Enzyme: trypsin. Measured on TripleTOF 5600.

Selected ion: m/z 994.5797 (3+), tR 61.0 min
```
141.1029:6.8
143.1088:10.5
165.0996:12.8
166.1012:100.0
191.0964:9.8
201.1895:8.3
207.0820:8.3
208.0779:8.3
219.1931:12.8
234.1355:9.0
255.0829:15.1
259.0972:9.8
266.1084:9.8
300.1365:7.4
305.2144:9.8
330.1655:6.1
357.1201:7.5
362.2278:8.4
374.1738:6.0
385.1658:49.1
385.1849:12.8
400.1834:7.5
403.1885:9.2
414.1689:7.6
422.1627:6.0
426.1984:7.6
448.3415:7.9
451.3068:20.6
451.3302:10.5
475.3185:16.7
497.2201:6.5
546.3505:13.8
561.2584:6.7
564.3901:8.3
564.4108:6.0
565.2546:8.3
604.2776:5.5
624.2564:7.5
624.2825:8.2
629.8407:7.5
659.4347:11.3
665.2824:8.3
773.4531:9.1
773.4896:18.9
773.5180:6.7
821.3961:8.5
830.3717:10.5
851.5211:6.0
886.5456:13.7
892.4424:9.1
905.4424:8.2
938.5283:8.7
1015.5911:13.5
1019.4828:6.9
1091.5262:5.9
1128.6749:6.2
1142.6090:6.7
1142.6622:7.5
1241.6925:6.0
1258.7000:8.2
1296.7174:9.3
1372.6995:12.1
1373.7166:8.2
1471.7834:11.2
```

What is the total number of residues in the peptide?
23 residues long.

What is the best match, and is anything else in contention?
(itraq8)-GIALNLENENVGIVVFGSDTAIK(itraq8)
Estimated confidence: 0.99

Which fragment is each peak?
451.3068 is y(1) | 773.4896 is b(5) | 475.3185 is b(2) | 546.3505 is b(3) | 886.5456 is b(6) | 1015.5911 is b(7) | 1372.6995 is b(10) | 659.4347 is b(4) | 1471.7834 is b(11) | 938.5283 is y(6) | 362.2278 is b(1) | 1258.7000 is b(9) | 1142.6090 is y(8) | 564.4108 is y(2) | 851.5211 is y(5) | 1241.6925 is y(9)

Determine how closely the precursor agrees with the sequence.
Theory gives m/z 994.5638; the error is then +16.0 ppm.

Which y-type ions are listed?
y1, y2, y5, y6, y8 and y9.

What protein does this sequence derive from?
ATP synthase subunit alpha (atp1, A0A8F2YUP9), residues 63 to 85; the same sequence is also encoded elsewhere (other genes: 1).